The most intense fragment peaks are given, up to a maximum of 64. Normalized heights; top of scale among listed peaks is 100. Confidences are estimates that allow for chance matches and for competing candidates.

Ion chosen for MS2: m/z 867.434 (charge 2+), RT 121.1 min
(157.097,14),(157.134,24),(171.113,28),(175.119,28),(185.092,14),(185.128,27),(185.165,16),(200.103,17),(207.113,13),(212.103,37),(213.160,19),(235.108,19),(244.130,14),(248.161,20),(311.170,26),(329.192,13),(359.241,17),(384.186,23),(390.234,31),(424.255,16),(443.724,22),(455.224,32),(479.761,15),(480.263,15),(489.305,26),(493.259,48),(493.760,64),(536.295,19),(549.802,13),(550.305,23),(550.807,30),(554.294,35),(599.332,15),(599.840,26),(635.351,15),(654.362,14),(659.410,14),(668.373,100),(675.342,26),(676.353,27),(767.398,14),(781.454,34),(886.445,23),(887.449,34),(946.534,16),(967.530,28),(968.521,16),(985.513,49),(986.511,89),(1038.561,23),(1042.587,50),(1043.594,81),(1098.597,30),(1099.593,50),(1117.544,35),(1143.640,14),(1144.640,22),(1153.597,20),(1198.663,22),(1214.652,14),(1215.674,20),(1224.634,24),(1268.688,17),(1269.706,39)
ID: YAFQADAWLPPDAIR
Match probability: 99%
Other candidates: none
Modifications: none; Molecular formula: C82H116N20O22; Backbone bonds with an ion: 9 of 14; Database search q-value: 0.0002; Protein: ABC-type dipeptide/oligopeptide/nickel transport system, substrate binding protein (dppA, Q1LEI6); Location: 96-110; Order not fixed by the main ion series: Y1-A2, F3-Q4, P10-D12, A13-I14
Marked peaks:
175.119,y1
359.241,y3
668.373,y6
781.454,y7
967.530,y8
1038.561,y9
1153.597,y10
1224.634,y11
235.108,b2
554.294,y5-NH3
207.113,a2

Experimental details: Source species: Cupriavidus metallidurans CH34. Recorded for this sample: medium: Tris-buffered mineral salt medium with sodium gluconate. Proteolysis: trypsin. Acquired on Orbitrap Exploris 480 with HCD.